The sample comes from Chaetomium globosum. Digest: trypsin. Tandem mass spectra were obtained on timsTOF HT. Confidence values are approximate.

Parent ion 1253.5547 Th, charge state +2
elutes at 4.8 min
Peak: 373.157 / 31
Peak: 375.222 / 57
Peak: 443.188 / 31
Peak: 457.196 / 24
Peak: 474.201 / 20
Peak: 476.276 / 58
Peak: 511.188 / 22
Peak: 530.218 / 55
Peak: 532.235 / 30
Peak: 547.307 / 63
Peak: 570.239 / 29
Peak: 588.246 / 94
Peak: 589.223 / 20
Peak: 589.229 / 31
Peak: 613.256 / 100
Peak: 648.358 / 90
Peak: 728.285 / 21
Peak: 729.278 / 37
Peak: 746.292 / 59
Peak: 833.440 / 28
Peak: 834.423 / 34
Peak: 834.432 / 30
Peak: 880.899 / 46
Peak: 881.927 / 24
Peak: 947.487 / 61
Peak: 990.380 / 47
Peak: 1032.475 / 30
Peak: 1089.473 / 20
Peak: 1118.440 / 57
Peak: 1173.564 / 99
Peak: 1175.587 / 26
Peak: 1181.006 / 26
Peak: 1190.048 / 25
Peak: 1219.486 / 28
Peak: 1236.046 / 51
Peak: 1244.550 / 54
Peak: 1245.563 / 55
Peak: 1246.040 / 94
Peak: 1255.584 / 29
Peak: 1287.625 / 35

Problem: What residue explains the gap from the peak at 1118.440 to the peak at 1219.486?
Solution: Taking the difference yields 101.046, in agreement with threonine (T), residue mass 101.048.

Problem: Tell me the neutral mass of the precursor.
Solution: 2505.095 Da, obtained as 2 × (m/z − 1.00728).

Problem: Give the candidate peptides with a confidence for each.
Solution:
  [+42.0106]-SAQNSTDPM[+15.9949]GATNPENGGATATDLK | high, 98%

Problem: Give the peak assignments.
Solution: y3 (375.222), y4 (476.276), y5 (547.307), y6 (648.358), y9 (833.440), y10 (947.487), y12 (1173.564), y13 (1287.625), y18++ (880.899), y21++ (1032.475), y22++ (1089.473), b4 (443.188), b5 (530.218), b7 (746.292), b9 (990.380), b11 (1118.440), b12 (1219.486), b6-H2O (613.256), b7-H2O (728.285), b7-NH3 (729.278), prec-H2O++ (1244.550), int(PM[+15.9949]GAT) (474.201), int(PM[+15.9949]GATN) (588.246)

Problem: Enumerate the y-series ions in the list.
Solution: y3, y4, y5, y6, y9, y10, y12, y13, y18, y21 and y22.

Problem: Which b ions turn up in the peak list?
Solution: b4, b5, b7, b9, b11 and b12.